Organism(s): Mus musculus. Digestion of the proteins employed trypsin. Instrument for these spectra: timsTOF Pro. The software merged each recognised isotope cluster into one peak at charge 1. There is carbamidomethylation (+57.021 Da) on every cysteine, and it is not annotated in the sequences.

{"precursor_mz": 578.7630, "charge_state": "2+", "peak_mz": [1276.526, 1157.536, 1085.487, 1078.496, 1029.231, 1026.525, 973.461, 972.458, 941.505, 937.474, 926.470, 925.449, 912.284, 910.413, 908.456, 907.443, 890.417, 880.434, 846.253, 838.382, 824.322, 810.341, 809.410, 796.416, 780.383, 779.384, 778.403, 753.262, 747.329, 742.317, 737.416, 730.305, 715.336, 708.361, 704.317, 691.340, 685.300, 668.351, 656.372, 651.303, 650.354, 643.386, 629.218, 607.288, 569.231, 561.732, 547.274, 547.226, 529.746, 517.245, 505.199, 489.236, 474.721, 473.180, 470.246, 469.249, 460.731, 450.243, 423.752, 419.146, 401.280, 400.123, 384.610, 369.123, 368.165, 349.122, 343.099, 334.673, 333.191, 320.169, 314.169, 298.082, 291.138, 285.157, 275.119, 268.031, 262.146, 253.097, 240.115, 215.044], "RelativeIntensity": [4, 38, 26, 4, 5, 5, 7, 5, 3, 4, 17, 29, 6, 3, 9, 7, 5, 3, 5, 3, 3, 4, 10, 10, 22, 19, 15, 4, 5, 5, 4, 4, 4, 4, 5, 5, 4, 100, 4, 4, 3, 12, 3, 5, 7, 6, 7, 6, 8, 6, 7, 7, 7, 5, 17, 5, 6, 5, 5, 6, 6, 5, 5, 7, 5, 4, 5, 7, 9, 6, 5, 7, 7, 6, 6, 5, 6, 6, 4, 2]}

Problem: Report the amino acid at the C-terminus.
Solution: K = lysine.

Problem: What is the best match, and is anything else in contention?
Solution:
1) ACEQPTHWK | very strong, 99%

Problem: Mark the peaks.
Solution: 333.191 [y2], 334.673 [y5^2+], 470.246 [y3], 668.351 [y5], 778.403 [y6-H2O], 779.384 [y6-NH3], 796.416 [y6], 824.322 [b7], 907.443 [y7-H2O], 925.449 [y7], 1085.487 [y8]

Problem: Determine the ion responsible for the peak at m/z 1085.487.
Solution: m/z 1085.487 is assigned as y8, that is, the last 8 residues (CEQPTHWK), charge 1+.